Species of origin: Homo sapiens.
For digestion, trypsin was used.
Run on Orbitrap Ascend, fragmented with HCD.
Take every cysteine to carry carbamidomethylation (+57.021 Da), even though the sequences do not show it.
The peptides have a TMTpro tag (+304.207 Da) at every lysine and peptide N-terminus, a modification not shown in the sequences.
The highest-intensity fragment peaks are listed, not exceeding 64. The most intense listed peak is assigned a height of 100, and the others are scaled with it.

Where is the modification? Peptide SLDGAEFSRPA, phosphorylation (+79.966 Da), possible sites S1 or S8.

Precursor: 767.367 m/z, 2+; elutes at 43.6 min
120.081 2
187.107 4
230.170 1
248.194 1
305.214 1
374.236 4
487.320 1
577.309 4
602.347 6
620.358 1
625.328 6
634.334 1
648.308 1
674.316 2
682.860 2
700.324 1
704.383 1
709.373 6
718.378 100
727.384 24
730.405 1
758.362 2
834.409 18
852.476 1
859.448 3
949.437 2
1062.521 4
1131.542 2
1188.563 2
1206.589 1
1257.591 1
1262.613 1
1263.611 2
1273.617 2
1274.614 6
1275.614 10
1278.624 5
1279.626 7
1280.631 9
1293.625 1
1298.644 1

S[+79.9663]LDGAEFSRPA, with S1 as the site. Supporting ion data: y(5) at 577.309, y(8) at 834.409 and y(10) at 1062.521. Fit: S1, not S8.

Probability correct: 99%
Fragment ions:
m/z 120.081: imm F
m/z 187.107: y(2)
m/z 305.214: intact tag
m/z 487.320: b(2)-H3PO4
m/z 577.309: y(5)
m/z 602.347: b(3)-H3PO4
m/z 625.328: b(9)-H3PO4 2+
m/z 674.316: b(9) 2+
m/z 700.324: b(3)
m/z 718.378: p-H3PO4 2+
m/z 730.405: b(5)-H3PO4
m/z 758.362: p-H2O 2+
m/z 834.409: y(8)
m/z 859.448: b(6)-H3PO4
m/z 949.437: y(9)
m/z 1062.521: y(10)